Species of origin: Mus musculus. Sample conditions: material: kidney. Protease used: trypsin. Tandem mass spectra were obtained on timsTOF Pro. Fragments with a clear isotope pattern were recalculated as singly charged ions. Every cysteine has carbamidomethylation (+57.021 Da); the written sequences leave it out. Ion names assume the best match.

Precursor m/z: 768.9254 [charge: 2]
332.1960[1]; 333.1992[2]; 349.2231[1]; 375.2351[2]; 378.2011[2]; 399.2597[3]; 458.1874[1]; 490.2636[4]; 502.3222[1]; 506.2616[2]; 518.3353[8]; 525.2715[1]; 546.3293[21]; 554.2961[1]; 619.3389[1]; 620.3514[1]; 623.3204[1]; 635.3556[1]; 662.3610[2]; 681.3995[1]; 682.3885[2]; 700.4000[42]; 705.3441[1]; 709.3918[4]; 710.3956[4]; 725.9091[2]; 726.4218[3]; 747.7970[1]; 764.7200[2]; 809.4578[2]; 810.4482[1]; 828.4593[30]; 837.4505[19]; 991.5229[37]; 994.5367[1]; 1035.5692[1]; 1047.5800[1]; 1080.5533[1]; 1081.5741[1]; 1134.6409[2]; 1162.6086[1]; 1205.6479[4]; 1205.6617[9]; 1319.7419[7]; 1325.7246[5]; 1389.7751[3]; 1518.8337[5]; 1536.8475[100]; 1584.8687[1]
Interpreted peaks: 375.2351 = y3, 490.2636 = y4, 700.4000 = y6, 828.4593 = y7, 991.5229 = y8, 1205.6479 = y9, 1389.7751 = y11, 332.1960 = b3, 546.3293 = b4, 709.3918 = b5, 837.4505 = b6, 1047.5800 = b8, 1162.6086 = b9, 682.3885 = y6-H2O, 810.4482 = y7-H2O, 518.3353 = a4, 681.3995 = a5, 809.4578 = a6, 1536.8475 = precursor, 378.2011 = int(K(hib)Y), 399.2597 = int(ALK(hib)), 506.2616 = int(K(hib)YQ)
Proposed sequence: FALK(hib)YQPIDSIR
Probability: 90%
Elemental formula: C72H113N17O20 | Precursor mass error: +1.0 ppm | Explained intensity: 83% | Backbone bonds with an ion: 7 of 11 | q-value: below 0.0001 | Species: Mus musculus | Neutral mass: 1535.836 Da